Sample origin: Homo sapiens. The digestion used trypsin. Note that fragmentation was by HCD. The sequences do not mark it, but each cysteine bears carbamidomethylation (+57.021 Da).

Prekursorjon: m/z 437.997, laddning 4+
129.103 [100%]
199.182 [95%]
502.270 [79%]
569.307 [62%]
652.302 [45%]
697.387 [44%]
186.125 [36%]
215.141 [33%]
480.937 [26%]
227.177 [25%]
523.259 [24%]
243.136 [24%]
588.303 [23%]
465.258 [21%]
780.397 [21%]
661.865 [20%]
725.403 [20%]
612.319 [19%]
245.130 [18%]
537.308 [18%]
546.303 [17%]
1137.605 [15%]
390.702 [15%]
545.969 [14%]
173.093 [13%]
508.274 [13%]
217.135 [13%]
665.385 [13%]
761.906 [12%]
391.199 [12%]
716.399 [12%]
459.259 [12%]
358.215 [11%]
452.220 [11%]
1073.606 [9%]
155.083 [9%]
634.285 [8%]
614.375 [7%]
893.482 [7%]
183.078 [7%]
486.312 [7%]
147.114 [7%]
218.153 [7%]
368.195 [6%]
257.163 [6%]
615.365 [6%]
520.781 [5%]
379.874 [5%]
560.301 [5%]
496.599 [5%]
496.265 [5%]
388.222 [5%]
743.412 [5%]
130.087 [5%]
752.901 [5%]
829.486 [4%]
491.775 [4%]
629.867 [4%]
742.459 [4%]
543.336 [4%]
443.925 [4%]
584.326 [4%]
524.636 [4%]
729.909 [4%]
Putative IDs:
  LLEAGKPFIKEASM[Oxidation]AK	99%
Chemical formula: C79H133N19O23S
Monoisotopic mass: 1747.9542 Da
Protein match: Short/branched chain specific acyl-CoA dehydrogenase, mitochondrial (ACADSB, P45954)
Position in protein: 356-371
Taxon: Homo sapiens
Stretches of unproven order: G5-K6, S13-M14
Assignments: y1-H2O 129.10, a2 199.18, y10++ 569.31, y6 652.30, y13++ 697.39, int(GK) 186.13, int(LE-CO) 215.14, b2 227.18, y5 523.26, int(LE) 243.14, y6-CH4SO 588.30, y13+++ 465.26, y7 780.40, y12++ 661.87, int(PF) 245.13, y10-CH4SO++ 537.31, y15+++ isotope 546.30, y10 1137.61, y7++ 390.70, y15+++ 545.97, y14+++ 508.27, int(PF-CO) 217.14, y13-CH4SO++ 665.39, y14++ 761.91, y7-CH4SO 716.40, y5-CH4SO 459.26, int(PFI) 358.22, y4 452.22, y10-CH4SO 1073.61, y6-H2O 634.29, y8 893.48, int(KPFI) 486.31, y1 147.11, y2 218.15, int(AGK) 257.16, y9++ 520.78, y10+++ 379.87, y10-H2O++ 560.30, y4-CH4SO 388.22, y1-NH3 130.09, y14-H2O++ 752.90, y8-CH4SO 829.49, y12-CH4SO++ 629.87, y14-CH4SO++ 729.91